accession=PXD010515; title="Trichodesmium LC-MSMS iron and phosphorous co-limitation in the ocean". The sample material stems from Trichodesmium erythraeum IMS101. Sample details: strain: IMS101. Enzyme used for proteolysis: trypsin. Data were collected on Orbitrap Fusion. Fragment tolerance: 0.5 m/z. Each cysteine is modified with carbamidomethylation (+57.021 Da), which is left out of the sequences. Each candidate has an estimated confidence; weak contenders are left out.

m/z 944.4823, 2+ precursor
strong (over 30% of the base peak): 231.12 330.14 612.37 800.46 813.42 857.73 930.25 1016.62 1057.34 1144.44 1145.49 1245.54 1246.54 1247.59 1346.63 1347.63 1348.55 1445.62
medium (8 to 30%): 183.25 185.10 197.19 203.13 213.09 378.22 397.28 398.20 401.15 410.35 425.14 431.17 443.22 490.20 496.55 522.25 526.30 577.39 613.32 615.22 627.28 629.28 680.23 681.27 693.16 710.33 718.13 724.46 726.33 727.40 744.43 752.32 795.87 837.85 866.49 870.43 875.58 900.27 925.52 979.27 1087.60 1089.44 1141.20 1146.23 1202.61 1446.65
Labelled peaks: 401.15 = y3 +IIR | 612.37 = y6 +PGG | 813.42 = y8 +SN | 1087.60 = y10 +CN | 1144.44 = y11 +G | 1245.54 = y12 +T | 1346.63 = y13 +T | 1445.62 = y14 +V | 213.09 = b2 +VL | 443.22 = b4 +TE | 744.43 = b7 +VTT | 425.14 = b4-H2O | 185.10 = a2 | 726.33 = y7 or b7-H2O | 613.32 = y6 isotope | 1246.54 = y12 isotope | 1446.65 = y14 isotope
Candidate: VLTEVTTGCNSNPGGIIR
Estimated probability: 99%
PTMs: only the fixed ones; Formula: C78H134N24O28S; Error: -1.0 ppm; Matched intensity: 33%; Bond coverage: 9 of 17; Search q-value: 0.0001; Precursor neutral mass: 1886.950 Da